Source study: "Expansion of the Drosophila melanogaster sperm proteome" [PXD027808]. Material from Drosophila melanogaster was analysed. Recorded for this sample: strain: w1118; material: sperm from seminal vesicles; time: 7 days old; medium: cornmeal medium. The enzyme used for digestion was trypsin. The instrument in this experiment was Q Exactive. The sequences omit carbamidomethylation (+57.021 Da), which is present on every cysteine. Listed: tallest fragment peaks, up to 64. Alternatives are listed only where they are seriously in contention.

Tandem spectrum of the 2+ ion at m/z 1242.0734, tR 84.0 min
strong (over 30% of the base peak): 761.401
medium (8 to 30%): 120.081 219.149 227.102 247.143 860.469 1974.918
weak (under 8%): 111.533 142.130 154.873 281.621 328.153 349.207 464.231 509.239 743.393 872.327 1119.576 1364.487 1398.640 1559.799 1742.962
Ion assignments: {"349.207": "y3 +TTK", "464.231": "y4 +D", "761.401": "y7 +PTV", "860.469": "y8 +V", "1119.576": "y10 +MQ", "247.143": "b2 +FV", "509.239": "b4 +FD", "743.393": "y7-H2O", "219.149": "a2", "227.102": "internal PE", "120.081": "imm(F)"}
Top hit: FVFDPETSYYDMQVPTVDTTK
Conf.: fairly high, 90%
Could also be: n/a
Calculated mass: 2482.1250 Da; Error: +2.9 ppm; Backbone bonds with an ion: 7 of 20; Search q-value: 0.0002; Protein's organism: Drosophila melanogaster; Residues the ladder does not order: F1-V2, F3-D4, P5-D11, M12-Q13, P15-V17, T19-K21